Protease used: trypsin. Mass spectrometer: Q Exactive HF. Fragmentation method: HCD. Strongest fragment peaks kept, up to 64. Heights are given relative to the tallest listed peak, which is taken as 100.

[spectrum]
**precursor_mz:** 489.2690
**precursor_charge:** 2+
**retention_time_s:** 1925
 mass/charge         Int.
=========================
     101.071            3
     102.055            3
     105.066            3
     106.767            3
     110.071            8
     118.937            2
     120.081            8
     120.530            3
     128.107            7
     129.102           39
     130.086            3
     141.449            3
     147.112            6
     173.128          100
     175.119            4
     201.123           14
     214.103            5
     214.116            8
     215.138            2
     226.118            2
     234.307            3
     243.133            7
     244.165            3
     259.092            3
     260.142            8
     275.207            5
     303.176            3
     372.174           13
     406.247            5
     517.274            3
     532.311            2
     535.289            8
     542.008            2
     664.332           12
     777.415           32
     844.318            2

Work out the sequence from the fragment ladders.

Precursor at m/z 489.2690 and 2+, hence neutral mass 976.523 Da.

y series, reading in from the C-terminus, initial value water plus a proton (19.018):
y1 147.112: +128.094 = K
y2 275.207: +128.095 = K
y3 406.247: +131.040 = M
y4 535.289: +129.042 = E
y5 664.332: +129.043 = E
y6 777.415: +113.083 = L/I
The whole peptide (MH+) lies 200.12 above the last y ion, matching a gap that fits L/I + S, or T + V (order open)

The steps fix [gap 200.12]LEEMKK, where a mass stands for residues that they leave open. I and L are not distinguished.

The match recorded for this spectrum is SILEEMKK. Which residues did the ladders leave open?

200.12 Da is SI, whose residues add up to 200.116.
Its calculated mass is 976.526 Da, and the precursor gives 976.523.

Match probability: 99%
Annotation: 102.055 immonium E | 129.102 y1-H2O | 130.086 y1-NH3 | 147.112 y1 | 173.128 a2 | 201.123 b2 | 215.138 internal LE-CO | 243.133 internal LE | 259.092 internal EE | 260.142 internal MK | 275.207 y2 | 372.174 internal LEE | 406.247 y3 | 517.274 y4-H2O | 535.289 y4 | 664.332 y5 | 777.415 y6